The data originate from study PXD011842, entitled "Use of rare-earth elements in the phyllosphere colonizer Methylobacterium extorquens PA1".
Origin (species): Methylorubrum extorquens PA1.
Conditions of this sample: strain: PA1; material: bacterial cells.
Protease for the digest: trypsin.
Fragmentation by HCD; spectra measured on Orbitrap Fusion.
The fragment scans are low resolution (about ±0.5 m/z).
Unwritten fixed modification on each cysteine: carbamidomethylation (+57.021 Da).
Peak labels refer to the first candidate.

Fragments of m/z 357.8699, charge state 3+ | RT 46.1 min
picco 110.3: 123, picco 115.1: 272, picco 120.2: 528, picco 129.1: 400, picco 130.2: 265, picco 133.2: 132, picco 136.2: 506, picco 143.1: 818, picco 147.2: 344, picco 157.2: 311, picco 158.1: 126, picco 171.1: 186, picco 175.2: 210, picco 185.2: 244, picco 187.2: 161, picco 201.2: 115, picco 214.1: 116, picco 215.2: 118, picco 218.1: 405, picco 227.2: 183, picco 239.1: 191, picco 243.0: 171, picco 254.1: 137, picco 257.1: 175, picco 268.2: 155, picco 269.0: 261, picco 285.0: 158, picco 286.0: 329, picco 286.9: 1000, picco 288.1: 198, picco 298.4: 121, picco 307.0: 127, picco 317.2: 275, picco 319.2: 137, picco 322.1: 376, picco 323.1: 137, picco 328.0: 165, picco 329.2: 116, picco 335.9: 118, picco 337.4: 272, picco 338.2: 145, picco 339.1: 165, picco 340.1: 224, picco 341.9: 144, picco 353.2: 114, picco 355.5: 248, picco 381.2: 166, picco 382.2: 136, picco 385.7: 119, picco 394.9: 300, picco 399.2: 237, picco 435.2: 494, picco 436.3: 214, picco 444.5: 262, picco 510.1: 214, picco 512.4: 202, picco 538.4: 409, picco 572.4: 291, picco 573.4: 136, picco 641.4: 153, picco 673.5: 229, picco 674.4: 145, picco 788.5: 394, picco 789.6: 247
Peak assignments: 286.9 = y4++ | 120.2 = imm(F) | 435.2 = y3 | 218.1 = y3++ | 788.5 = y6 | 322.1 = y2 | 157.2 = a2 or y1-H2O | 394.9 = y6++ | 572.4 = y4 | 337.4 = y5++ | 444.5 = y7++ | 789.6 = y6 isotope | 185.2 = b2 | 399.2 = b4 | 673.5 = y5 | 175.2 = y1 | 319.2 = b6++ | 573.4 = y4 isotope
Sequence: IAVDTHIFR
Chance of being right: 99%
Modified residues: none
Formula: C49H78N14O13
Calculated monoisotopic mass: 1070.5873 Da
Cleavages seen: 7 of 8
Taxon: Methylorubrum extorquens
Measured neutral mass: 1070.588 Da
Residues the ladder does not order: I1-A2